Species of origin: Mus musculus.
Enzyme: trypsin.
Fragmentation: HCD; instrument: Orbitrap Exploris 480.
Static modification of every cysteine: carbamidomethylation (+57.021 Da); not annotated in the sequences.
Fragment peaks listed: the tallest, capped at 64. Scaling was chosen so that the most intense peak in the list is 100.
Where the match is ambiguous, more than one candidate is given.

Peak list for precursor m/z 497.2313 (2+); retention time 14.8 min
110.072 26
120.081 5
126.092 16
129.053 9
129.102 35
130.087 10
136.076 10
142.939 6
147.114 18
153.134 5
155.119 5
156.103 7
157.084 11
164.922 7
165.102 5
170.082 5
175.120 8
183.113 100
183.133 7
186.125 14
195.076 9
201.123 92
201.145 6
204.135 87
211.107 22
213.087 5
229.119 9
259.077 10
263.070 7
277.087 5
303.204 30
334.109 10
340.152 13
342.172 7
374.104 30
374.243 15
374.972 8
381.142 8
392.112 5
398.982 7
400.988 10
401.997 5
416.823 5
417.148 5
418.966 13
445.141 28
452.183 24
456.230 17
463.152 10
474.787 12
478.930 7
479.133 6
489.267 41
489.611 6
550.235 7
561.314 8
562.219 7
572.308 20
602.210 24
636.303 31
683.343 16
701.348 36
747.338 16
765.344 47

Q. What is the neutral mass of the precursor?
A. Mass (neutral) 992.448 Da, computed as (m/z − 1.00728) × 2.

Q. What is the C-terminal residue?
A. Lysine (K)

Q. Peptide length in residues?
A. A total of 9 residues.

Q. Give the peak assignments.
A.
mz,ion
147.114,y1+
204.135,y2+
303.204,y3+
374.243,y4+
489.267,y5+
636.303,y6+
765.344,y7+
229.119,b2+
129.102,y1-H2O+
130.087,y1-NH3+
186.125,y2-H2O+
572.308,y6-CH4SO+
701.348,y7-CH4SO+
747.338,y7-H2O+
211.107,b2-H2O+
340.152,b3-H2O+
602.210,b5-H2O+
201.123,a2+
259.077,internal EM(ox)-H2O
263.070,internal M(ox)D
277.087,internal EM(ox)
334.109,internal M(ox)DA
374.104,internal EM(ox)D-H2O
392.112,internal EM(ox)D
463.152,internal EM(ox)DA

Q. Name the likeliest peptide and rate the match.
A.
  EVEM(ox)DAVGK | 99%

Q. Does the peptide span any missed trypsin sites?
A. Missed sites: 0.

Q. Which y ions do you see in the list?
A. y1, y2, y3, y4, y5, y6 and y7.

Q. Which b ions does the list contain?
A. b2.

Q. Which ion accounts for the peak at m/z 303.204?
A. m/z 303.204, ion y3+, the last 3 residues (VGK), charge 1+.